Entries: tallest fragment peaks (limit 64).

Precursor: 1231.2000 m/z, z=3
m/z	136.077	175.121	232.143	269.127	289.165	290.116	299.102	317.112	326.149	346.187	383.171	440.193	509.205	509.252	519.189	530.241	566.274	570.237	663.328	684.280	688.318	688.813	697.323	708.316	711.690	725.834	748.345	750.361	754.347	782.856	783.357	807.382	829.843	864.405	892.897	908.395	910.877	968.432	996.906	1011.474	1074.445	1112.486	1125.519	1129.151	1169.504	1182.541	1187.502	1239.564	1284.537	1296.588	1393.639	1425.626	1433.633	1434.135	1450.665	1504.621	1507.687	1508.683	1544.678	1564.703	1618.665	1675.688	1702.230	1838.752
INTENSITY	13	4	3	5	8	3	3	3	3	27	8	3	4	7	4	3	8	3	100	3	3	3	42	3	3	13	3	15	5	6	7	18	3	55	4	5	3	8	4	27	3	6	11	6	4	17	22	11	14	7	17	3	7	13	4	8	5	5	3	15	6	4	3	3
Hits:
* FRGGSDGYGSGRGFGDGYNGYGGGPGGGNFGGSPGYGGGR (99%)
PTMs: none; Mass error: +3.7 ppm; Matched intensity: 78%; From protein: Heterogeneous nuclear ribonucleoproteins A2/B1 (HNRNPA2B1, P22626); Location: 227-266; Species: Homo sapiens
Interpreted peaks:
y1+	175.121
y2+	232.143
y3+	289.165
y4+	346.187
y5+	509.252
y6+	566.274
y7+	663.328
y8+	750.361
y9+	807.382
y10+	864.405
y11+	1011.474
y12+	1125.519
y13+	1182.541
y14+	1239.564
y15+	1296.588
y16+	1393.639
y16++	697.323
y17+	1450.665
y17++	725.834
y18+	1507.687
y18++	754.347
y19+	1564.703
y19++	782.856
y21++	892.897
b37++	1702.230
y16-H2O++	688.318
y16-NH3++	688.813
y17-NH3+	1433.633
b9-H2O++	440.193
b23-H2O++	1112.486
int. GGGP	269.127
int. GGSD	317.112
int. PGGGN	383.171
int. PGGGNF	530.241
Imm-Y	136.077
y19++ 13C	783.357
y18+ 13C	1508.683

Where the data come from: The biological source of the sample is Homo sapiens. Conditions of this sample: strain: HEK293; material: cells; fraction: 03. The fragmentation method was HCD.